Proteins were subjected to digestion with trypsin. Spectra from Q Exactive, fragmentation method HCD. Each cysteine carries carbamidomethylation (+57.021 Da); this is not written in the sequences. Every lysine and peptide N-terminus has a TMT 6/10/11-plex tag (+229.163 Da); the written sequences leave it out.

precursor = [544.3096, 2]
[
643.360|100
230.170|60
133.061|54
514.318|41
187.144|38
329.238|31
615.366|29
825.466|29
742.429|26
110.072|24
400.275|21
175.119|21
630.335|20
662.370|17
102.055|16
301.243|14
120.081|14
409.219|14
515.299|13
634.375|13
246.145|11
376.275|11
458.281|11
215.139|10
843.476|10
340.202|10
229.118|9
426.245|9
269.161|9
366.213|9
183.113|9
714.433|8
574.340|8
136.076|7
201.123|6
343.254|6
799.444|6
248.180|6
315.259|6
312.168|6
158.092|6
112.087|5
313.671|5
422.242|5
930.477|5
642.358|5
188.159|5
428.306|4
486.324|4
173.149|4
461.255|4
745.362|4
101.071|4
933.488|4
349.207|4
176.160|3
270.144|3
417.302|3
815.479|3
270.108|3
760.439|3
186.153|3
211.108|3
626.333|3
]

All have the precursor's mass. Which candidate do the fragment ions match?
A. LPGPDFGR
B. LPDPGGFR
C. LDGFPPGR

Answer: C
Matched b and y ion counts: 3 for A, 3 for B and 8 for C.

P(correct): 0.98
Fragment matches: y1 175.119, y4 426.245, y6 630.335, y7 745.362, b1 343.254, b2 458.281, b3 515.299, b4 662.370, y1-NH3 158.092, y3-NH3 312.168, y4-NH3 409.219, a1 315.259, a4 634.375, R-NH3 immonium 112.087, F immonium 120.081, cleaved tag 230.170